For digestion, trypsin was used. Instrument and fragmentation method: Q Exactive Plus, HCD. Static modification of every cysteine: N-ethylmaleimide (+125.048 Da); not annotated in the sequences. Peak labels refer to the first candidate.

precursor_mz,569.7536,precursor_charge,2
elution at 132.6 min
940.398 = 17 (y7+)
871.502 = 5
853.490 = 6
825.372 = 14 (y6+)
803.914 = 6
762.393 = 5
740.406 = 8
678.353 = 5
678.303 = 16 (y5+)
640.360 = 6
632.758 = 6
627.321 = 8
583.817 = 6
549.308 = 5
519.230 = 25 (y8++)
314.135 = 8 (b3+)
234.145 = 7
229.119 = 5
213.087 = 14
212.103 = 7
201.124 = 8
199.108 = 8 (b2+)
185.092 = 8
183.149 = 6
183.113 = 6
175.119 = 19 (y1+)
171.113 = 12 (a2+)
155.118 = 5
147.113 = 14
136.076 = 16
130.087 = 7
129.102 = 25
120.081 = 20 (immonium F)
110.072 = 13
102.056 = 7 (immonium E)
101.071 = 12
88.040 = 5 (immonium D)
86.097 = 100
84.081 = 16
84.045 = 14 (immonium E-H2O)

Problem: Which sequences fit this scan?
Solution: TPDFGMWER (99%)

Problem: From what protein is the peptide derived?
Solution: Probable phosphorylase b kinase regulatory subunit beta (CG8475, Q9VLS1), residues 216 to 224 (other genes whose proteins hold it: 1).

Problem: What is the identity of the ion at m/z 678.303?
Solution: Peak m/z 678.303 -> y5+: the last 5 residues (GMWER), charge 1+.

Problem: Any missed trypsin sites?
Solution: Count: 0.